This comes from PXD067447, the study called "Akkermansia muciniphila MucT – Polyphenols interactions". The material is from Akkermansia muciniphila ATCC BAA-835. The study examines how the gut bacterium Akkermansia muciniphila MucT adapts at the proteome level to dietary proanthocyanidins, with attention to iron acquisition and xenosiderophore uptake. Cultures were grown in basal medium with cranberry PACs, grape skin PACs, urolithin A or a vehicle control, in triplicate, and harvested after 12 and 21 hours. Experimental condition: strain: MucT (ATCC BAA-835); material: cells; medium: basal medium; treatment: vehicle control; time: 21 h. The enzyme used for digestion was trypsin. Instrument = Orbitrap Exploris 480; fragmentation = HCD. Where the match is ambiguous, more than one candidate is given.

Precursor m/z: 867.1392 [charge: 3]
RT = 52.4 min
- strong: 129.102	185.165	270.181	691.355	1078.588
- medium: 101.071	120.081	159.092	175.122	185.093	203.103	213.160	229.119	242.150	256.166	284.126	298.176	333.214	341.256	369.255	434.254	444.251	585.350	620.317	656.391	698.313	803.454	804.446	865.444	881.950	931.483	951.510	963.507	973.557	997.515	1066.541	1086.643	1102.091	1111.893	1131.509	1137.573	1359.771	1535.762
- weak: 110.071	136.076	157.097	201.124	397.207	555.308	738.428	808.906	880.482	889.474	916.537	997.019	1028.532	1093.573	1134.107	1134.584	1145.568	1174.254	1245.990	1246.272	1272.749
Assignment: TTLQPGEIWDVSSVLGIFAPGQKR
Posterior probability: 99%
Molecular formula: C118H187N31O35; Calculated mass: 2598.3806 Da; Precursor mass error: +5.8 ppm; Explained intensity: 37%; Protein's organism: Akkermansia muciniphila; Stretches of unproven order: L3-Q4, P5-I8, W9-V11, S13-V14, P20-K23
Fragment annotation:
175.122,y_1 +R
585.350,y_5
656.391,y_6 +A
803.454,y_7 +F
916.537,y_8 +I
973.557,y_9 +G
1086.643,y_10 +L
1272.749,y_12 +SV
1359.771,y_13 +S
880.482,y_16++ +WDV
1078.588,y_20++
203.103,b_2 +TT
444.251,b_4 +LQ
1134.107,y_21-NH3++
185.093,b_2-H2O
298.176,b_3-H2O
284.126,int(PGE)
397.207,int(PGEI)
698.313,int(PGEIWD)
101.071,imm. Q
120.081,imm. F
159.092,imm. W
Probably mixed in: IVGVVETNWPDEARSFAAADPLTDKIGQNVADFLAADMKR (5+, m/z 867.04): b_2 213.160, b_3 270.181, y_3 434.254, y_5 620.317, y_6 691.355, y_7 804.446, y_8 951.510, y_9 1066.541, y_10 1137.573, y_14 1535.762